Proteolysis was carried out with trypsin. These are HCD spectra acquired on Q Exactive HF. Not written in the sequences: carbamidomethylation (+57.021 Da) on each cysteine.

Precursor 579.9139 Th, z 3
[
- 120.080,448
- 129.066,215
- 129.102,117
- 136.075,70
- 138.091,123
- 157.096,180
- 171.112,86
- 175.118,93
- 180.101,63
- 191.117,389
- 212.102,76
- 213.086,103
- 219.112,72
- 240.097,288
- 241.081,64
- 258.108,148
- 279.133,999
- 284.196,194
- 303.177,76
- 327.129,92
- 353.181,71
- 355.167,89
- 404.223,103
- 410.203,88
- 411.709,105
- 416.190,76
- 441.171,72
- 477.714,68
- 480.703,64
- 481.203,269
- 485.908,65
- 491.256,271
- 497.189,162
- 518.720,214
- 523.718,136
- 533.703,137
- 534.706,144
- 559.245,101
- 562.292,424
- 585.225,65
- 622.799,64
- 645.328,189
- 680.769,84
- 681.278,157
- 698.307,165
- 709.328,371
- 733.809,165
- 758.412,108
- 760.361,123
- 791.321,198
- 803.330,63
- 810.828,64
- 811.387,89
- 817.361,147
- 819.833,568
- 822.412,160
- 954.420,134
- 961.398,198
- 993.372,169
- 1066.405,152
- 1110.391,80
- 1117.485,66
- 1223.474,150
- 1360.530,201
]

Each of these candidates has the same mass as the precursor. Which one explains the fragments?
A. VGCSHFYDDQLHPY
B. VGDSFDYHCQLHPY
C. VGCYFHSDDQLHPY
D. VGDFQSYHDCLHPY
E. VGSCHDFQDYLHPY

B: VGDSFDYHCQLHPY. How many b and y ions does each candidate match? 5 for A, 11 for B, 5 for C, 6 for D and 6 for E.

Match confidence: confident, 99%
Explained peaks: 279.133 y2; 416.190 y3; 817.361 y6; 954.420 y7; 477.714 y7++; 1117.485 y8; 559.245 y8++; 733.809 y11++; 791.321 y12++; 819.833 y13++; 157.096 b2; 810.828 y13-H2O++; 129.102 a2; 120.080 immonium F; 136.075 immonium Y